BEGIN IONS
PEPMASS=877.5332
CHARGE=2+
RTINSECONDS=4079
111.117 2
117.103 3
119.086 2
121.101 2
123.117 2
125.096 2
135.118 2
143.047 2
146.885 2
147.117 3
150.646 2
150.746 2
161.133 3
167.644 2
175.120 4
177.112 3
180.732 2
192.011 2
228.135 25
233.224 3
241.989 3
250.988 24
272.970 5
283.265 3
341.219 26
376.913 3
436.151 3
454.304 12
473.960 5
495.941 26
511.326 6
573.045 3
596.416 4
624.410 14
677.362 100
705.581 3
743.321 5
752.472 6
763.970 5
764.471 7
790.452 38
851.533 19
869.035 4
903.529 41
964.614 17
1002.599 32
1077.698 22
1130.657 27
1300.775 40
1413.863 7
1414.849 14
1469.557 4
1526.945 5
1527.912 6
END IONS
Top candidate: VQLLGLQVLLPEYLR
Match confidence: secure
Modified residues: none
Elemental formula: C83H140N20O21
Precursor error: +0.9 ppm
Explained intensity: 75%
Bond coverage: 10 of 14
Source protein: BMP/retinoic acid-inducible neural-specific protein 2 (BRINP2, Q9C0B6)
Neutral mass: 1753.052 Da
Labelled peaks: 175.120 [y1], 677.362 [y5], 790.452 [y6], 903.529 [y7], 1002.599 [y8], 1130.657 [y9], 1300.775 [y11], 1413.863 [y12], 1526.945 [y13], 763.970 [y13²⁺], 228.135 [b2], 341.219 [b3], 454.304 [b4], 511.326 [b5], 624.410 [b6], 752.472 [b7], 851.533 [b8], 964.614 [b9], 1077.698 [b10], 596.416 [a6], 869.035 [parent-NH3²⁺], 764.471 [y13²⁺ M+1]

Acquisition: The sample was sourced from Homo sapiens. The digesting enzyme was trypsin. Fragmentation: HCD.